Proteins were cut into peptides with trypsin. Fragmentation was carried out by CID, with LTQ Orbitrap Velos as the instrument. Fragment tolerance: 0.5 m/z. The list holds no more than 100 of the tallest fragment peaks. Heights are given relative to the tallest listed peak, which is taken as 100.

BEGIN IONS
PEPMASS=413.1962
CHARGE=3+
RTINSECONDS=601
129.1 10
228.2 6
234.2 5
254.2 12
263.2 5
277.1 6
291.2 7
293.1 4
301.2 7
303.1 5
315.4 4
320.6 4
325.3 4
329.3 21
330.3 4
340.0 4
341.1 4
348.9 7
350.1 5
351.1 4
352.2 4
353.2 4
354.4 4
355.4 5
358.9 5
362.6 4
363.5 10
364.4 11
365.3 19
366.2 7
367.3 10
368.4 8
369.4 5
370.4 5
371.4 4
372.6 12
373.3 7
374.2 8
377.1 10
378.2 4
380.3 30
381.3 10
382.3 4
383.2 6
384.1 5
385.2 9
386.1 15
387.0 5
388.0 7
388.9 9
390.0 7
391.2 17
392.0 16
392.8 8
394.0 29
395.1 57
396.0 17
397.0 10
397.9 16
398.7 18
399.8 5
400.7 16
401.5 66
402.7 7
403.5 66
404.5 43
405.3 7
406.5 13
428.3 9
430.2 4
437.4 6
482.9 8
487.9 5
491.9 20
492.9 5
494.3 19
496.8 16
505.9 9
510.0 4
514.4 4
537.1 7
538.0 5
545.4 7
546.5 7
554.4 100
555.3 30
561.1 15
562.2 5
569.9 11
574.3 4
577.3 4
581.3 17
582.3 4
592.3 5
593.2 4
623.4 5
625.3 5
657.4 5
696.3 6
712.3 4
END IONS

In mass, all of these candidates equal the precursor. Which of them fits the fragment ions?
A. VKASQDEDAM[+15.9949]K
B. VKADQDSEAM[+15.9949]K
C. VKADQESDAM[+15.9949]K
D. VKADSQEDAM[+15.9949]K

B, peptide VKADQDSEAM[+15.9949]K. b and y ions that find a matching peak: 10 for A, 14 for B, 8 for C and 8 for D.

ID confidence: 0.98
Annotated peaks:
129.1: y1-H2O+
228.2: b2+
329.3: b6++
365.3: y3+
372.6: b7++
494.3: y4+
505.9: y9++
569.9: y10++
581.3: y5+
582.3: y5+ isotope
657.4: b6+
696.3: y6+